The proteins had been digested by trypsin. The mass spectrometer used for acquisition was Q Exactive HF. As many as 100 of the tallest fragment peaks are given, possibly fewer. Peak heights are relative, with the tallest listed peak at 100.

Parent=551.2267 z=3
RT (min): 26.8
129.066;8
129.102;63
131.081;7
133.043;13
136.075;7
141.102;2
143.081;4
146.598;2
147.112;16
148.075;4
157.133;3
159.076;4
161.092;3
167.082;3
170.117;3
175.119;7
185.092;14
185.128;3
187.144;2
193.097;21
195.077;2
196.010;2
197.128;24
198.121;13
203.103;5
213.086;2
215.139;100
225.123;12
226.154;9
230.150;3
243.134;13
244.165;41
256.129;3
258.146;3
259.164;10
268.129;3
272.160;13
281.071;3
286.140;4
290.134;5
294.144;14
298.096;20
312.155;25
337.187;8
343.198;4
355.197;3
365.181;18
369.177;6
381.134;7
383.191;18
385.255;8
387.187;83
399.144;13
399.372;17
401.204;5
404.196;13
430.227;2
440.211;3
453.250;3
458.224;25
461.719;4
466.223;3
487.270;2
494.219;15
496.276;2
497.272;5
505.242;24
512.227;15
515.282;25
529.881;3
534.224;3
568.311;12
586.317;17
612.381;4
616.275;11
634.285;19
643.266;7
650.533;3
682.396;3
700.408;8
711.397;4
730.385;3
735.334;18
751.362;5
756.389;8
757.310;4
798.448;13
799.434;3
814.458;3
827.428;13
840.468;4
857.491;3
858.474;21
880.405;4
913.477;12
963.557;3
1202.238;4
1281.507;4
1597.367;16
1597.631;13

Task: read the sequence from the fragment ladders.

The precursor ion at m/z 551.2267 carries charge 3+, so its neutral mass is 1650.658 Da.

Start at 19.018 (water plus a proton) and follow the y series from the C-terminus:
y1 147.112: +128.094 = K
y2 244.165: +97.053 = P
y3 404.196: +160.031 = C(+57.02)
y4 505.242: +101.046 = T
y5 634.285: +129.043 = E
y6 735.334: +101.049 = T
From the last y ion to the whole peptide (MH+): 916.33 = an unassigned stretch

b series from the N-terminal end, starting value H+ (1.007):
b2 298.096: +297.089 = a gap that could be C(+57.02) + H
b3 399.144: +101.048 = T
b4 512.227: +113.083 = L/I
b5 643.266: +131.039 = M
b6 757.310: +114.044 = N

From b 757.310, y 735.334 and the neutral mass: 160.03 = C(+57.02)

These singly charged ions give only part of the sequence: [297.089]TLMNC[Carbamidomethyl]TETC[Carbamidomethyl]PK. Mass does not tell L from I, so L stands for either.

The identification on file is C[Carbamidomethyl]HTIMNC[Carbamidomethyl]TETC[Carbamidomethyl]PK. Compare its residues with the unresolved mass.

The gap of 297.089 is C[Carbamidomethyl]H, calculated 297.090.
Calculated mass 1650.662 Da; observed 1650.658 Da.

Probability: 0.99
Ions assigned: 129.102: y1-H2O+, 133.043: a1+, 147.112: y1+, 226.154: y2-H2O+, 244.165: y2+, 298.096: b2+, 381.134: b3-H2O+, 399.144: b3+, 404.196: y3+, 494.219: b4-H2O+, 505.242: y4+, 512.227: b4+, 616.275: y5-H2O+, 634.285: y5+, 643.266: b5+, 735.334: y6+, 757.310: b6+